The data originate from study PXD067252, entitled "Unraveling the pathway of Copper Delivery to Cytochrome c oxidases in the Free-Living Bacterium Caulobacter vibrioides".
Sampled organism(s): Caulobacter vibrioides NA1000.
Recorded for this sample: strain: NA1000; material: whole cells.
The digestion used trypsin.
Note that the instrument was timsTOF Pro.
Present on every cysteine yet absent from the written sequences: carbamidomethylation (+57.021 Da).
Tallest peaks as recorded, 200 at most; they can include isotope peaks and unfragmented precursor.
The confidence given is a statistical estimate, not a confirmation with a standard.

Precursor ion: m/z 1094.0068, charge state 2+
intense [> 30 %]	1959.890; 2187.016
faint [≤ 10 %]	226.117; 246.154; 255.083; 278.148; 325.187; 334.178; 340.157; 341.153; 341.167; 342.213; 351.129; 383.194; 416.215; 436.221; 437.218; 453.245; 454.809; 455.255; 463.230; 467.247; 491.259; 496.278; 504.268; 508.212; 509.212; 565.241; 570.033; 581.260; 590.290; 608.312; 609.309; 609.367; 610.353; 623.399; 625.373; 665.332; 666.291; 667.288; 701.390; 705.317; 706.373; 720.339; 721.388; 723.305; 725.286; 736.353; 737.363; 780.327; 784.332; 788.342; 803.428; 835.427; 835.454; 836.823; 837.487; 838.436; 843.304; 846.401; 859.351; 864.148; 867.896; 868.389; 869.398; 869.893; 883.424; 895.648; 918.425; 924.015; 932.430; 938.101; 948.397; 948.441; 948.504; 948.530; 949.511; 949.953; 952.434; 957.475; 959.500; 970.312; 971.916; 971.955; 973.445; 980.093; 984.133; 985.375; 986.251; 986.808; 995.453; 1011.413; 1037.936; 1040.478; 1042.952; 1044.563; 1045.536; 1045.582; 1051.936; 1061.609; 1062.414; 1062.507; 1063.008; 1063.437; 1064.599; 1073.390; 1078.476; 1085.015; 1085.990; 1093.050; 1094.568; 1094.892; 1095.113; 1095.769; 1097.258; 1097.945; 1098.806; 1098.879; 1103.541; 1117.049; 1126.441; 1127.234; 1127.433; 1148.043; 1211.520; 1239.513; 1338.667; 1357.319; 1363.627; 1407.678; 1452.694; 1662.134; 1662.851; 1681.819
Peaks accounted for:
* 246.15 = y2
* 508.21 = y4
* 565.24 = y5
* 666.29 = y6
* 723.31 = y7
* 780.33 = y8
* 1011.41 = y10
* 1126.44 = y11
* 1239.51 = y12
* 867.90 = y17^2
* 1959.89 = y19
* 325.19 = b3
* 453.25 = b4
* 736.35 = b7
* 835.43 = b8
* 948.50 = b9
* 1061.61 = b10
* 1407.68 = b13
* 436.22 = b4-NH3
* 590.29 = b6-NH3
* 1044.56 = b10-NH3
* 1085.02 = prec-H2O^2
* 2187.02 = prec
* 383.19 = internal PGEV
* 496.28 = internal PGEVI
* 949.51 = b9 iso1
Interpretation: LNPQPGEVIIDCAGGTGDM[Oxidation]AR, probability 90%
Mods: oxidation on M19
Calculated monoisotopic mass: 2186.0096 Da
Error: -4.8 ppm
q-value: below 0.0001
Neutral mass: 2185.999 Da
Order not shown by the fragments: L1-N2, P5-E7, C12-A13, D18-M19, A20-R21